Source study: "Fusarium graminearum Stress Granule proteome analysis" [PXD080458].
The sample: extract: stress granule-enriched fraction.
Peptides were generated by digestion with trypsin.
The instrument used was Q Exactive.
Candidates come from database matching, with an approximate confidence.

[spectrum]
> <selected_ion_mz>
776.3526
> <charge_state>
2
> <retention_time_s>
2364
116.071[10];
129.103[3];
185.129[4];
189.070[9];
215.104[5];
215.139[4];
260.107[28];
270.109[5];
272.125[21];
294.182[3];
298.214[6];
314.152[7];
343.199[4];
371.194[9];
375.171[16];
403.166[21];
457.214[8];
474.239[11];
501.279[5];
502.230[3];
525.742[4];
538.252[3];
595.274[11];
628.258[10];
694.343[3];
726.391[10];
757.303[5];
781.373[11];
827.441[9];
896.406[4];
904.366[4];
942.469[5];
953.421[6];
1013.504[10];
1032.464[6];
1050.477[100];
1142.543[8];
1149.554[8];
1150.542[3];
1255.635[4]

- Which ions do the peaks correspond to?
  294.182 y2 +FK, 538.252 y4 +DE, 595.274 y5 +G, 694.343 y6 +V, 781.373 y7 +S, 896.406 y8 +D, 953.421 y9 +G, 1050.477 y10 +P, 525.742 y10^2, 1149.554 y11 +V, 189.070 b2 +MG, 260.107 b3 +A, 403.166 b4 +E[Methyl], 502.230 b5 +V, 129.103 y1-18, 1032.464 y10-18, 375.171 a4, 474.239 a5, 215.104 int. AE[Methyl], 270.109 int. PGD, 272.125 int. GAE[Methyl], 371.194 int. GAE[Methyl]V

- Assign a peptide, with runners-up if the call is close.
  MGAE[Methyl]VPGDSVGDEFK, probability 0.90

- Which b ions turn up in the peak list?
  b2, b3, b4 and b5.

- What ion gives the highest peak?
  The ion y10 accounts for m/z 1050.477: the last 10 residues (PGDSVGDEFK), charge 1+.

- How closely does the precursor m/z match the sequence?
  Calculated m/z: 776.3534; error: -1.0 ppm.